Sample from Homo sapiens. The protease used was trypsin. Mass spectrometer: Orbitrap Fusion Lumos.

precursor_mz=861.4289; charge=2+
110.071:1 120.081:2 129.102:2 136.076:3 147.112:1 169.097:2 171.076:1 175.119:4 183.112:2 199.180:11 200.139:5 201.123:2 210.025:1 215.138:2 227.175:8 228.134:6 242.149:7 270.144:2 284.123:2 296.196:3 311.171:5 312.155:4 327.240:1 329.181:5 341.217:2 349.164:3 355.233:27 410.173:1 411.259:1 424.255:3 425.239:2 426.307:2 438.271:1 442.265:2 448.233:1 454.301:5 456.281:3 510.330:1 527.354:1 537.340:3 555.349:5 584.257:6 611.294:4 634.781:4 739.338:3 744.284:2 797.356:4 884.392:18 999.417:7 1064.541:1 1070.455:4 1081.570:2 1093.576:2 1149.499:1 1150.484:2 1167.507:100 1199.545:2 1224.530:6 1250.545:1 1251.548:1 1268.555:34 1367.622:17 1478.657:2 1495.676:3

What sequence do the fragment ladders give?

The neutral mass of the precursor (m/z 861.4289, 2+) is 1720.843 Da.

From a start of water plus a proton (19.018), the y ions read from the C-terminal end:
y1 175.119: +156.101 = R
y? 349.164: +174.045 = a mass that would fit S + S
y? 448.233: +99.069 = V
y? 611.294: +163.061 = Y
y? 797.356: +186.062 = perhaps W, or A + D, or E + G (order unknown)
y? 884.392: +87.036 = S
y? 999.417: +115.025 = D
y? 1070.455: +71.038 = A
y? 1167.507: +97.052 = P
y? 1268.555: +101.048 = T
y? 1367.622: +99.067 = V
y? 1495.676: +128.054 = Q
Subtract the last y ion from the whole peptide (MH+): 226.17 = a mass that would fit L/I + L/I

Reading the b ions from the N-terminus, with a proton (1.007) as the start:
b2 227.175: +226.168 = a mass that would fit L/I + L/I
b3 355.233: +128.058 = Q
b4 454.301: +99.068 = V
b5 555.349: +101.048 = T

From these steps alone: [226.168 Da]QVTPADS[186.062 Da]YV[174.045 Da]R.

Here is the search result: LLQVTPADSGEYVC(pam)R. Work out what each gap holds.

226.168: LL, 226.168 by calculation
186.062: GE, 186.064 by calculation
174.045: C(pam), 174.046 by calculation
Whole peptide: calculated 1720.845 Da, measured 1720.843.

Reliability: probable
Ions assigned: 136.076 -> imm Y | 169.097 -> int PA | 175.119 -> y1 | 183.112 -> int VT-H2O | 199.180 -> a2 | 200.139 -> int QV-CO | 201.123 -> int VT | 227.175 -> b2 | 228.134 -> int QV | 242.149 -> int LQ | 270.144 -> int TPA | 284.123 -> int PAD | 311.171 -> int QVT-H2O | 327.240 -> a3 | 329.181 -> int QVT | 341.217 -> int LQV | 349.164 -> y2 | 355.233 -> b3 | 426.307 -> a4 | 442.265 -> int LQVT | 448.233 -> y3 | 454.301 -> b4 | 527.354 -> a5 | 537.340 -> b5-H2O | 555.349 -> b5 | 584.257 -> y10(2+) | 611.294 -> y4 | 634.781 -> y11(2+) | 739.338 -> y13-H2O(2+) | 797.356 -> y6 | 884.392 -> y7 | 999.417 -> y8 | 1070.455 -> y9 | 1149.499 -> y10-H2O | 1150.484 -> y10-NH3 | 1167.507 -> y10 | 1250.545 -> y11-H2O | 1251.548 -> y11-H2O+i | 1268.555 -> y11 | 1367.622 -> y12 | 1478.657 -> y13-NH3 | 1495.676 -> y13